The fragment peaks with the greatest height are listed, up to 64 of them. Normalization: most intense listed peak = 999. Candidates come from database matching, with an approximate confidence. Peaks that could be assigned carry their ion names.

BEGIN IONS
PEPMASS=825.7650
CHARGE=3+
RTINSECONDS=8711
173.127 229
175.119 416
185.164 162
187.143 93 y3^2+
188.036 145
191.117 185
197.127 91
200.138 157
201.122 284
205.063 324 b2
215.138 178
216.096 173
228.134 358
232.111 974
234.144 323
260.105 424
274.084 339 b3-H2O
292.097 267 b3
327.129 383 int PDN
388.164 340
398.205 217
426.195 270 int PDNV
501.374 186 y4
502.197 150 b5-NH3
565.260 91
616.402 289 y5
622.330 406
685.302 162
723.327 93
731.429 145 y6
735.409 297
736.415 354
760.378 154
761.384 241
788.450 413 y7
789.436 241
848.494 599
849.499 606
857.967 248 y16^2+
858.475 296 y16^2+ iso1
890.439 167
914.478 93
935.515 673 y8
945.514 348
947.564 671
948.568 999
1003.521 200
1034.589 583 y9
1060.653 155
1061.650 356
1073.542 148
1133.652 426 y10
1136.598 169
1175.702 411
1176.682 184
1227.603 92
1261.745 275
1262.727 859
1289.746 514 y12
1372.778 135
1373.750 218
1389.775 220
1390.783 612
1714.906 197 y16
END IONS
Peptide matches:
1. GM(+15.99)SLNLEPDNVGVVVFGN(+0.98)DKLIK (prob. 99%)
Modifications: oxidation on M2 and deamidation on N18 | Chemical formula: C109H179N27O36S | Cleavages seen: 12 of 22 | Neutral mass: 2474.273 Da

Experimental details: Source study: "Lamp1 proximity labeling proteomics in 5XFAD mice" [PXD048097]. Sample organism: Mus musculus. Conditions of this sample: treatment: proximity labeling with Lamp1 bait. Cleaved with trypsin. Instrument: Q Exactive, HCD.